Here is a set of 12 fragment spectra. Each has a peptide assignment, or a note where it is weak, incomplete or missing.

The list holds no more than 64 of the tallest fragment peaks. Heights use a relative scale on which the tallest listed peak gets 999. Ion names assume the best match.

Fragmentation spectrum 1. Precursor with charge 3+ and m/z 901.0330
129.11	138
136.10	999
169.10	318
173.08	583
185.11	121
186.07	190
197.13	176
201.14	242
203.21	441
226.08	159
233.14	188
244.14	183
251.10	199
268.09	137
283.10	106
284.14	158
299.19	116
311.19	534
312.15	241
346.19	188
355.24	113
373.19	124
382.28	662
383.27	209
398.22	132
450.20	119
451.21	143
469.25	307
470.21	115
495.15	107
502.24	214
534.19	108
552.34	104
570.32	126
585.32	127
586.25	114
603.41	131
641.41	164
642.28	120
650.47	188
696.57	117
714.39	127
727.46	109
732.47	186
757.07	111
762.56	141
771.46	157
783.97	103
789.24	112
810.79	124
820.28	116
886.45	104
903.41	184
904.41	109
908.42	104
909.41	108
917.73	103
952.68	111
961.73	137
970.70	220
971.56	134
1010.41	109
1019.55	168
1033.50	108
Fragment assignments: none made
Possible sequences: no confident match
Neutral mass: 2700.077 Da

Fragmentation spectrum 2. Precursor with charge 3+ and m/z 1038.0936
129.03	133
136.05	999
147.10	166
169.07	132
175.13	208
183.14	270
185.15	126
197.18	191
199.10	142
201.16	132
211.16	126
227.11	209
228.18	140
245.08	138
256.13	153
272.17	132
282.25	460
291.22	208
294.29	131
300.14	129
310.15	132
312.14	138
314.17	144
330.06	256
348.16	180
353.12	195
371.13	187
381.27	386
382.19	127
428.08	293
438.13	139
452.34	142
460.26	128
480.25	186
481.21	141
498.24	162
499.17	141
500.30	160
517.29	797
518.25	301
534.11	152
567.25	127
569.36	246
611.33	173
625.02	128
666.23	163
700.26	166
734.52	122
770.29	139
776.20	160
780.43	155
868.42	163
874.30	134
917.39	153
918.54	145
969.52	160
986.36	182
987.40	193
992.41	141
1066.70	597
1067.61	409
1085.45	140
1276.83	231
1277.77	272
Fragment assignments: none made
Possible sequences: no confident match
Neutral mass: 3111.259 Da

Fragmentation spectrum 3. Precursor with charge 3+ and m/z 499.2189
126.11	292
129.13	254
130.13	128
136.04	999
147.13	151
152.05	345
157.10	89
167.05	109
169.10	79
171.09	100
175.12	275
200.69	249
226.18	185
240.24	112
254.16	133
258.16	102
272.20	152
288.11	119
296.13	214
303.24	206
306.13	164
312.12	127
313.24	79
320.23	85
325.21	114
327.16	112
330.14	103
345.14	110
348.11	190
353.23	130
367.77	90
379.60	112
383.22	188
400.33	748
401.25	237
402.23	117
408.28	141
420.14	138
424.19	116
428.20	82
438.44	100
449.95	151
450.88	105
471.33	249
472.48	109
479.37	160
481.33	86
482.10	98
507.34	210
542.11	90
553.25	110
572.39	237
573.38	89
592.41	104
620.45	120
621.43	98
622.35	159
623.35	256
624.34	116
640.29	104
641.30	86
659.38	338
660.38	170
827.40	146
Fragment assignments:
* 400.33 = y3
* 659.38 = y6
* 175.12 = y1
* 471.33 = y4
* 572.39 = y5
* 401.25 = y3 isotope
* 296.13 = b3-H3PO4
* 303.24 = y2
* 383.22 = y3-NH3
* 660.38 = y6 isotope
* 553.25 = b5-H3PO4
* 640.29 = b6-H3PO4
* 330.14 = y6 2+
* 573.38 = y5 isotope
Possible sequences:
* S(ph)PEQESVSTAPQR 98%
Molecular formula: C57H95N18O27P | Calculated mass: 1494.6352 Da | Cleavages seen: 6 of 12 | Neutral mass: 1494.635 Da | Order taken from the database: S1-V7

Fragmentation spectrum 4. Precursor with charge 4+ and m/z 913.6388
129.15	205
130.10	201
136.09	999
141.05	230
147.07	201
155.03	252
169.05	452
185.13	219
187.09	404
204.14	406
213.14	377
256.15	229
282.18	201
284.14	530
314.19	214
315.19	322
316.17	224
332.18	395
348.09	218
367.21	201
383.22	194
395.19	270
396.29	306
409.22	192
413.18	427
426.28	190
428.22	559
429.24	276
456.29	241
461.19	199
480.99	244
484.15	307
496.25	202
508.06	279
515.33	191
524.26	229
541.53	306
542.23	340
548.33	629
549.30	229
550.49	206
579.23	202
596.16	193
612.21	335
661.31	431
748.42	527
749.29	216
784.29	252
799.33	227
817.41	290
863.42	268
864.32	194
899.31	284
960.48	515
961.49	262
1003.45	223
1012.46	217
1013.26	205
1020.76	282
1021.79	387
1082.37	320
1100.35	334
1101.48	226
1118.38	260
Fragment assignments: none made
Possible sequences: no reliable match
Neutral mass: 3650.526 Da

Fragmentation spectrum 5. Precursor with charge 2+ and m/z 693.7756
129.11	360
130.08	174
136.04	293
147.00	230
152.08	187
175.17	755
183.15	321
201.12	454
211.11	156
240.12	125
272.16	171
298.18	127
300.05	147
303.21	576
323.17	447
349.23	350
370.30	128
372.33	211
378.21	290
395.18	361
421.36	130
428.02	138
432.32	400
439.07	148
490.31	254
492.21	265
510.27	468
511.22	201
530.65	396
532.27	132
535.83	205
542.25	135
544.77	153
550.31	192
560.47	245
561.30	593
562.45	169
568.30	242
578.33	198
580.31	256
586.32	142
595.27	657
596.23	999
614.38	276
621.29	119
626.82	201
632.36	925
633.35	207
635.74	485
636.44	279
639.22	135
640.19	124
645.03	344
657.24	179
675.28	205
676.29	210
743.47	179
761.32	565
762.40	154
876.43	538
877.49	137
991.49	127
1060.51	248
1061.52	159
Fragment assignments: none made
Possible sequences: none found
Neutral mass: 1385.537 Da

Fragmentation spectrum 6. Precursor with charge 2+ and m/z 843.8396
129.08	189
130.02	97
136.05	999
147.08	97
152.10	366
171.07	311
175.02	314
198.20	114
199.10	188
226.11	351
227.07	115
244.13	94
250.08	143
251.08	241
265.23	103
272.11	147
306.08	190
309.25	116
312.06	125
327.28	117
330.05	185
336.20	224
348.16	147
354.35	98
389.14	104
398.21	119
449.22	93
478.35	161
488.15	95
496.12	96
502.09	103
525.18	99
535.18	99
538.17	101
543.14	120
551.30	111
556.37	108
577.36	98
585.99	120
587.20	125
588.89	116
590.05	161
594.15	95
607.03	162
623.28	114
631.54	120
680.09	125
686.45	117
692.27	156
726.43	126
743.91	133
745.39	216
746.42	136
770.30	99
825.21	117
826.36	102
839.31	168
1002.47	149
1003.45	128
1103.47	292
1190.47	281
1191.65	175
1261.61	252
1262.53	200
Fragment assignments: none made
Possible sequences: unidentified
Neutral mass: 1685.665 Da

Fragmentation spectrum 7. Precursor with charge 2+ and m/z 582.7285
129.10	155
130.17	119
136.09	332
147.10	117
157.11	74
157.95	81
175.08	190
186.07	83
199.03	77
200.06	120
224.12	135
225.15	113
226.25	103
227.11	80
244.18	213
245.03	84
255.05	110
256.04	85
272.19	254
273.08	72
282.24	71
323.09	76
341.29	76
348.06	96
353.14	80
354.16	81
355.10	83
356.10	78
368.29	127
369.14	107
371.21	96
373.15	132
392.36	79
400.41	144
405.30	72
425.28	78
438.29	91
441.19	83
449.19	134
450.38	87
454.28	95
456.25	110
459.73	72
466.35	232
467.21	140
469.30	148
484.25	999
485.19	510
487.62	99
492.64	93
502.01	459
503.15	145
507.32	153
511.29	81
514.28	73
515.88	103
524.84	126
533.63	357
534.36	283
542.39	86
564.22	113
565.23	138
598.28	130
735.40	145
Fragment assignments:
* 533.63 = precursor-H3PO4 2+
* 272.19 = y2
* 175.08 = y1
* 400.41 = y6 2+
* 368.29 = y3-H2O
* 348.06 = b3-H2O
* 341.29 = b6-H3PO4 2+
* 157.11 = y1-H2O
* 405.30 = b4-H3PO4
Possible sequences:
* S(ph)PTHEM(ox)NPR 65%
* SPT(ph)HEM(ox)NPR 35%
Neutral mass: 1163.442 Da

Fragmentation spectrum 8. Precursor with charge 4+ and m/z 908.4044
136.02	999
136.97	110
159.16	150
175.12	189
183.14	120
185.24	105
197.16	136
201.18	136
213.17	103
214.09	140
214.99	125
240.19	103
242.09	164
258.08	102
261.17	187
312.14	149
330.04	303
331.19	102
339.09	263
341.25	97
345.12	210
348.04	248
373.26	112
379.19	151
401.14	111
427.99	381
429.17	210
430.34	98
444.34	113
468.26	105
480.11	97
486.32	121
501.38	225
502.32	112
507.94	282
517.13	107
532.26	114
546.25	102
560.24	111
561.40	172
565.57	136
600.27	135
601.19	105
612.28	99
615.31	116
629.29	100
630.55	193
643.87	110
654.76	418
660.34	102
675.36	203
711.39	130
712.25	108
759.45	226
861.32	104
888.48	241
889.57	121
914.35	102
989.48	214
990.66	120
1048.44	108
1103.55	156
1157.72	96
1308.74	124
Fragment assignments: none made
Possible sequences: unknown
Neutral mass: 3629.588 Da

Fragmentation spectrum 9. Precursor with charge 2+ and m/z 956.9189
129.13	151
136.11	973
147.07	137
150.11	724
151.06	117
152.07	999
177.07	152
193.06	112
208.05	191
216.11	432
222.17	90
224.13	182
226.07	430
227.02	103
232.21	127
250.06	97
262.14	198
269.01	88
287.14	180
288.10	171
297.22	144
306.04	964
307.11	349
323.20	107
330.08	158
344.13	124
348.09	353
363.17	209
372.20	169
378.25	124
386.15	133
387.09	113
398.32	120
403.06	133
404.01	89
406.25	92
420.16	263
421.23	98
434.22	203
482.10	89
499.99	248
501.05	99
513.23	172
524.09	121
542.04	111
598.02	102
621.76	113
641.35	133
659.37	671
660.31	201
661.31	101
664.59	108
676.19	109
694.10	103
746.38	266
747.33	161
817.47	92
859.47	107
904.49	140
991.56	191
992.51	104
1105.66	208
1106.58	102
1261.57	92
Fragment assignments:
* 659.37 = y6
* 216.11 = b2
* 746.38 = y7
* 363.17 = y3
* 1105.66 = y11
* 434.22 = y4
* 660.31 = y6 isotope
* 262.14 = y2
* 991.56 = y10
* 287.14 = b3
* 747.33 = y7 isotope
* 129.13 = y1-H2O
* 904.49 = y9
* 147.07 = y1
* 641.35 = y6-H2O
* 992.51 = y10 isotope
* 1106.58 = y11 isotope
* 817.47 = y8
* 1261.57 = y13
Possible sequences:
* TNATS(ph)PGVNSSASPQATDK 55%
* TNAT(ph)SPGVNSSASPQATDK 40%
Neutral mass: 1911.823 Da

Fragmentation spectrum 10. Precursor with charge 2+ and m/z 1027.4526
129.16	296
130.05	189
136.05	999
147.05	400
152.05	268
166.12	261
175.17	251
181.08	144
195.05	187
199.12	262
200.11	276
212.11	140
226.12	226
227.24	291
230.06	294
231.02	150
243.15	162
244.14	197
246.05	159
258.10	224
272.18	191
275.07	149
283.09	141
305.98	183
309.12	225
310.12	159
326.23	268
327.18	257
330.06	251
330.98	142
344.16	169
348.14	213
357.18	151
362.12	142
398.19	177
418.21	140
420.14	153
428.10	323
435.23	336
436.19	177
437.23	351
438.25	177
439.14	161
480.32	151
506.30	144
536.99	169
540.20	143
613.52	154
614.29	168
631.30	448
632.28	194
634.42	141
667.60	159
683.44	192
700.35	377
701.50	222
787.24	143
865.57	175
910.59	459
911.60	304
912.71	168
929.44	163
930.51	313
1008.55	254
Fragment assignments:
* 910.59 = y9-H3PO4
* 631.30 = y6
* 147.05 = y1
* 700.35 = y7-H3PO4
* 435.23 = y4
* 911.60 = y9-H3PO4 isotope
* 129.16 = y1-H2O
* 1008.55 = y9
* 226.12 = b2-H2O
* 348.14 = y3
* 244.14 = b2
* 632.28 = y6 isotope
* 683.44 = b6-H2O
* 614.29 = y6-NH3
* 418.21 = y4-NH3
Possible sequences:
* ENTQIDDTEPLS(ph)PVSNSK 95%
Molecular formula: C81H133N22O38P | Calculated mass: 2052.8889 Da | Cleavages seen: 6 of 17 | Neutral mass: 2052.891 Da | Order taken from the database: E1-N2, T3-E9, P10-S12, P13-V14, N16-S17

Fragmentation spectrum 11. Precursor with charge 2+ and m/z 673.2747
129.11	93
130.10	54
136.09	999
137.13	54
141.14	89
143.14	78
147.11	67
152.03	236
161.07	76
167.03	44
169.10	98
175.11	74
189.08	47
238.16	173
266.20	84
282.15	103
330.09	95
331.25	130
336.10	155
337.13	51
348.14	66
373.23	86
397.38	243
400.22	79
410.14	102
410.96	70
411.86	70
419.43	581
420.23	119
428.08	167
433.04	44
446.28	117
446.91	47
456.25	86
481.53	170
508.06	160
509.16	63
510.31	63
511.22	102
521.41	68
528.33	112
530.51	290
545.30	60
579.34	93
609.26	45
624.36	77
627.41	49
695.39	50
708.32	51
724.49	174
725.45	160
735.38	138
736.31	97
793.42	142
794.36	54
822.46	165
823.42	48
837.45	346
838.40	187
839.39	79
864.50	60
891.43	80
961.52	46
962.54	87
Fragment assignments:
* 724.49 = y7-H3PO4
* 822.46 = y7
* 331.25 = y3
* 446.28 = y8-H3PO4 2+
* 528.33 = y5-H3PO4
* 579.34 = y10 2+
* 129.11 = y1-H2O
* 962.54 = y9-H3PO4
* 891.43 = y8-H3PO4
* 400.22 = y4-H3PO4
* 161.07 = a2
* 411.86 = y7 2+
* 147.11 = y1
* 708.32 = y6-NH3
* 627.41 = y6-H3PO4
* 823.42 = y7 isotope
* 189.08 = b2
* 609.26 = y5-NH3
Possible sequences:
* STPAS(ph)PVQS(ph)PSK 90%
* STPAS(ph)PVQSPS(ph)K 5%
Molecular formula: C50H86N14O25P2 | Calculated mass: 1344.5364 Da | Cleavages seen: 4 of 11 | Neutral mass: 1344.535 Da | Order taken from the database: S1-T2, P3-S5, P6-S9, P10-S11

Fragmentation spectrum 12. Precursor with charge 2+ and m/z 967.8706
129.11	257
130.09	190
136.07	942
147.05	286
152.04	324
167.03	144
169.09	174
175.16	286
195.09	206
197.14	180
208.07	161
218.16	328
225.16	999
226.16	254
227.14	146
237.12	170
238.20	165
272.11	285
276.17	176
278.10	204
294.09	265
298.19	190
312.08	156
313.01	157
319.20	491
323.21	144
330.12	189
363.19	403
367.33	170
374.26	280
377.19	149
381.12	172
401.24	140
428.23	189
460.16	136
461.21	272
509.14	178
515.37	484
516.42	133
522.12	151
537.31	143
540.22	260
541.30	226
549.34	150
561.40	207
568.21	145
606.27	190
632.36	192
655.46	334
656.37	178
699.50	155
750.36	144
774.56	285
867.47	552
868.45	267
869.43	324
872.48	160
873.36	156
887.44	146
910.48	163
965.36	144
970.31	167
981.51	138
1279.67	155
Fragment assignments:
* 225.16 = b2
* 867.47 = y9-H3PO4
* 319.20 = y3
* 515.37 = y5
* 655.46 = y7-H3PO4
* 218.16 = y2
* 147.05 = y1
* 461.21 = b4-H2O
* 868.45 = y8
* 294.09 = b3-H2O
* 129.11 = y1-H2O
* 197.14 = a2
* 656.37 = y7-H3PO4 isotope
* 381.12 = b4-H3PO4
* 970.31 = b8
* 312.08 = b3
* 965.36 = y9
* 401.24 = y4-NH3
* 981.51 = y10-H3PO4
* 516.42 = y5 isotope
Possible sequences:
* SHSS(ph)PS(ph)LNPDAS(ph)PVTAK 85%
* SHS(ph)S(ph)PSLNPDAS(ph)PVTAK 10%
* SHS(ph)SPS(ph)LNPDAS(ph)PVTAK 5%
Molecular formula: C71H118N21O36P3 | Calculated mass: 1933.7261 Da | Cleavages seen: 8 of 16 | Neutral mass: 1933.727 Da | Order taken from the database: S1-H2, S4-N8, D10-S12, P13-V14

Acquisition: Organism of origin: Mus musculus. What were the spectra measured on? Orbitrap Fusion Lumos. MS2 resolution: low (0.5 m/z tolerance).